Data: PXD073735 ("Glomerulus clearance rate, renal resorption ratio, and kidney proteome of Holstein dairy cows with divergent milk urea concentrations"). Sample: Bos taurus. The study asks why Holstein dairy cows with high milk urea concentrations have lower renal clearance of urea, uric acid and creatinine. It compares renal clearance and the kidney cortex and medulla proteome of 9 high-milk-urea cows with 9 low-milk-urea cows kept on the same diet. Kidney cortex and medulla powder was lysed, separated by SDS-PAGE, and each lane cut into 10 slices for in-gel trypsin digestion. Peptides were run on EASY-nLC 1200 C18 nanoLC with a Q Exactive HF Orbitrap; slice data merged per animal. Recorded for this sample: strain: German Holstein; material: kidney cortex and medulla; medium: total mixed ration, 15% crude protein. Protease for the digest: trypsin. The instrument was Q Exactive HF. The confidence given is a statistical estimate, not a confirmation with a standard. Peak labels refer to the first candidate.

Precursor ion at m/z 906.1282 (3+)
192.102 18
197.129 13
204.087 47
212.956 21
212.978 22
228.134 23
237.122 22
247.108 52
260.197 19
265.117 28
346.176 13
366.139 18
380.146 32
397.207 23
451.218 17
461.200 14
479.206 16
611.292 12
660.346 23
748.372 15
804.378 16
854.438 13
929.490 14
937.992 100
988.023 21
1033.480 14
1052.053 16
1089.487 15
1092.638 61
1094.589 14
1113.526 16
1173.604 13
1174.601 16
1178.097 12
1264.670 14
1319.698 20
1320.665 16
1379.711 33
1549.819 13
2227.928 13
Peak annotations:
- y2 +IK, 260.197
- y10, 1092.638
- y12 +GD, 1264.670
- y13 +D, 1379.711
- y15 +AV, 1549.819
- y18 2+ +PVE, 937.992
- y20 2+ +EV, 1052.053
- b2 +YT, 265.117
- b4 +VS, 451.218
- y18-NH3 2+, 929.490
- b2-H2O, 247.108
- b3-H2O, 346.176
- a2, 237.122
- internal-VP, 197.129
- internal-SYE, 380.146
- internal-PVEA, 397.207
ID: YTVSYEVPVEAVDGDPLSHADVIIK [very likely]
Formula: C123H190N28O41
Mass error: -0.6 ppm
Matched intensity: 52%
Cleavages seen: 9 of 24
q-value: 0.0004
Protein match: Basement membrane-specific heparan sulfate proteoglycan core protein (LAMA1, F1MEG3)
Location: 593-617
Organism: Bos taurus
Precursor neutral mass: 2715.363 Da